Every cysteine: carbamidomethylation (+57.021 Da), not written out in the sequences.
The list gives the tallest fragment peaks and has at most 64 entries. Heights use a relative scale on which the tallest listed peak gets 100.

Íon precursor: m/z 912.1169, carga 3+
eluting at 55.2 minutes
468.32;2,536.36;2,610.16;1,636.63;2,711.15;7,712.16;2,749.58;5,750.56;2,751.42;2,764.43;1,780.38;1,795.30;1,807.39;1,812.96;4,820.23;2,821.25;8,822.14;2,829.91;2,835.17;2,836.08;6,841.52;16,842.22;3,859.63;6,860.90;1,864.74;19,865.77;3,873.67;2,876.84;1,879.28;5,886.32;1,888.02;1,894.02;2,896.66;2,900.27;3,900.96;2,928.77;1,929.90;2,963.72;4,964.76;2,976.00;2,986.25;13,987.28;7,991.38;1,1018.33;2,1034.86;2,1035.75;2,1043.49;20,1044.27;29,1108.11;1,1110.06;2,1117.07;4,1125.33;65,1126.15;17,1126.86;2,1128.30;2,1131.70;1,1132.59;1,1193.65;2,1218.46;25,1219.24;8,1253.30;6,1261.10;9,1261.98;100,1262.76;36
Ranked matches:
1) VISWYDN[Deamidated]ESGYSNRVVDLAAYIAK, probability 35%
2) VISWYDNESGYSN[Deamidated]RVVDLAAYIAK, probability 35%
Localization is not certain.
Observed mass: 2733.329 Da
Assigned peaks, assuming the first: 749.58 is y7; 750.56 is y7 iso1; 841.52 is y22+++; 963.72 is y9; 964.76 is y9 iso1; 986.25 is y18++; 1043.49 is y19++; 1125.33 is y20++; 1218.46 is y21++; 1261.98 is y22++

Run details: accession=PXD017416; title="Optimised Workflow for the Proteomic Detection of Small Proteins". Sample origin: Bacillus subtilis subsp. subtilis str. 168. Digested with trypsin. Peptide fragmentation: CID. Fragment m/z values are accurate only to about 0.5.